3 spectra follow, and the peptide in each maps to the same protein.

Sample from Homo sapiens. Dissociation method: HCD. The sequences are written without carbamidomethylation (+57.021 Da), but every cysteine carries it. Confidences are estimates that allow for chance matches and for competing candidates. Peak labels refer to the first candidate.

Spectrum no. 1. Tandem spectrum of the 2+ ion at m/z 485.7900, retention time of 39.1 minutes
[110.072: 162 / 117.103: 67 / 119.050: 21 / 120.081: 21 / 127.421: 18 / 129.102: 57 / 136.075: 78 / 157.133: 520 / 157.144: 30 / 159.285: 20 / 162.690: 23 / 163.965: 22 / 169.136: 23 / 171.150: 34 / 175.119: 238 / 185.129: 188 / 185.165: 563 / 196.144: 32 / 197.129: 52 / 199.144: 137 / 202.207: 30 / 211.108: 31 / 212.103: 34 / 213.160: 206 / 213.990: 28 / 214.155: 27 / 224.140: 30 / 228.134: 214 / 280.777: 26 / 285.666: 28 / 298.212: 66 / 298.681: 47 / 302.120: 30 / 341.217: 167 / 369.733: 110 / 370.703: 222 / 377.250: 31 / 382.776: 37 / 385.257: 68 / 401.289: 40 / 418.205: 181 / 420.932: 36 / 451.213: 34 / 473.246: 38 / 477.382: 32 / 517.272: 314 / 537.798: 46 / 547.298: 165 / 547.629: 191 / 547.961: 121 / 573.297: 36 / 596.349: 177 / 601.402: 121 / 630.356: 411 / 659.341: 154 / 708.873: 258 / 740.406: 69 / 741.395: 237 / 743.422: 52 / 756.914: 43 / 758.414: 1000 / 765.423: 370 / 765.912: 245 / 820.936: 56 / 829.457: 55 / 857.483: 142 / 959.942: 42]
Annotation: y1 = 175.119, y3 = 418.205, y4 = 517.272, y5 = 630.356, y6 = 758.414, y7 = 857.483, b2 = 213.160, b3 = 341.217, y6-H2O = 740.406, y6-NH3 = 741.395, y6-H2O++ = 370.703, a2 = 185.165, VQ internal = 228.134
Proposed peptide: IVQLVNER - fairly high, 90%

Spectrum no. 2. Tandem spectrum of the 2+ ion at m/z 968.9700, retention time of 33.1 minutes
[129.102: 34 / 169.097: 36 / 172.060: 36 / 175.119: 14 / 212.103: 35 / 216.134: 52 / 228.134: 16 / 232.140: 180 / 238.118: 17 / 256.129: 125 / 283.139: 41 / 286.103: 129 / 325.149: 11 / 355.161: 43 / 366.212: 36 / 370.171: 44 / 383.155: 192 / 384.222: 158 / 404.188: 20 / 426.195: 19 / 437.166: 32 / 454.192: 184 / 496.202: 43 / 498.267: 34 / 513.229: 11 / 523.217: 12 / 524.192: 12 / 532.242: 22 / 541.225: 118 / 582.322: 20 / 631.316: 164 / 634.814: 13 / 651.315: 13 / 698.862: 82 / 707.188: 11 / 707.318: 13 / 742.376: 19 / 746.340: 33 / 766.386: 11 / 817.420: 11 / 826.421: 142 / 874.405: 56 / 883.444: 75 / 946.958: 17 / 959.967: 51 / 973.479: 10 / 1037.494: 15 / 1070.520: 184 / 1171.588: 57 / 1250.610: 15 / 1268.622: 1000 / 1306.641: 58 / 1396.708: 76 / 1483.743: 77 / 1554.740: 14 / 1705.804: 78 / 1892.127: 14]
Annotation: y1 = 175.119, y2 = 232.140, y4 = 404.188, y5 = 532.242, y6 = 631.316, y7 = 746.340, y8 = 874.405, y10 = 1070.520, y12 = 1268.622, y12++ = 634.814, y13 = 1396.708, y13++ = 698.862, y14 = 1483.743, y14++ = 742.376, y16++ = 826.421, y17++ = 883.444, b1 = 172.060, b2 = 286.103, b3 = 383.155, b4 = 454.192, b5 = 541.225, b16 = 1705.804, y12-H2O = 1250.610, y16-H2O++ = 817.420, b4-NH3 = 437.166, b5-H2O = 523.217, b5-NH3 = 524.192, b6-H2O = 651.315, a3 = 355.161, a4 = 426.195, a5 = 513.229, precursor-H2O++ = 959.967, PA internal = 169.097, NP internal = 212.103, SK internal = 216.134, VQ internal = 228.134, PAS-H2O internal = 238.118, PAS internal = 256.129, NPA internal = 283.139, NPAS internal = 370.171, PASK internal = 384.222, PASKPT internal = 582.322
Proposed peptide: (ac)-ENPASKPTPVQDVQGDGR - high, 99%

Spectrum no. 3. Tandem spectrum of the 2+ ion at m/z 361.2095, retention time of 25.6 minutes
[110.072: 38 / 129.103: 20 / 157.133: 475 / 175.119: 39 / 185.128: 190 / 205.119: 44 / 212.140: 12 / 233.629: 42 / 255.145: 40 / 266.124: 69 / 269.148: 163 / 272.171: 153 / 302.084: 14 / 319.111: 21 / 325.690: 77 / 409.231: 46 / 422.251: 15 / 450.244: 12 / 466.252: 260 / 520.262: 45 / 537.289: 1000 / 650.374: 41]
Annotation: y1 = 175.119, y2 = 272.171, y3 = 409.231, y4 = 466.252, y4++ = 233.629, y5 = 537.289, y5++ = 269.148, y6 = 650.374, y6++ = 325.690, b2 = 185.128, b5 = 450.244, y2-NH3 = 255.145, y5-NH3 = 520.262, a2 = 157.133, a5 = 422.251, AGH internal = 266.124, H immonium = 110.072
Proposed peptide: ALAGHPR - high, 99%

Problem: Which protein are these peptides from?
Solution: Platelet-activating factor acetylhydrolase IB subunit alpha1 (PAFAH1B3, Q15102).

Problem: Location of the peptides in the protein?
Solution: ENPASKPTPVQDVQGDGR (5-22), IVQLVNER (120-127), ALAGHPR (162-168).

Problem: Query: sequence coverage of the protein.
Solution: Residue count: 33 covered of 231 total (14%).